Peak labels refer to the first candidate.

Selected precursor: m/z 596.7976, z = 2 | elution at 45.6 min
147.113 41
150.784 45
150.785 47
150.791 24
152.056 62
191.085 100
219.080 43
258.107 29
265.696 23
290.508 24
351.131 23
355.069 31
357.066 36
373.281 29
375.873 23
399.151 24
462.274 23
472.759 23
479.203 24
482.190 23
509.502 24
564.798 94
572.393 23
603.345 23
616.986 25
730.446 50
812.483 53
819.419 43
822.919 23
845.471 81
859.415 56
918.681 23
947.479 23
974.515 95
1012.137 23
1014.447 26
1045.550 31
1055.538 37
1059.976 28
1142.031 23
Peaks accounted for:
m/z 147.113: y1 +K
m/z 373.281: y3 +LL
m/z 730.446: y6 +TQQ
m/z 845.471: y7 +D
m/z 974.515: y8 +E
m/z 1045.550: y9 +A
m/z 219.080: b2 +M(ox)A
m/z 399.151: b4-CH4SO
m/z 191.085: a2
m/z 564.798: prec-CH4SO^2
Possible peptides:
* M(ox)AEDTQQLLK (99%)
Molecular formula: C49H85N13O19S
Theoretical neutral mass: 1191.5805 Da
Precursor error: +0.1 ppm
Share of listed intensity explained: 39%
Bond coverage: 6 of 9
Source protein: ATP phosphoribosyltransferase (CHLRE_09g410650v5, A0A2K3DFM2)
Protein positions: 90-99
Organism: Chlamydomonas reinhardtii
Observed mass: 1191.581 Da
Residues the ladder does not order: T5-Q7

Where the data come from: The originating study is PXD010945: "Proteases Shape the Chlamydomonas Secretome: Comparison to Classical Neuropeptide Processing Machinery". Sample source (organism): Chlamydomonas reinhardtii. The sample: material: soluble secretome of mating gametes; extract: SDS-PAGE gel slice, tryptic digest. Cleaved with trypsin. The mass spectrometer used for acquisition was Orbitrap Fusion.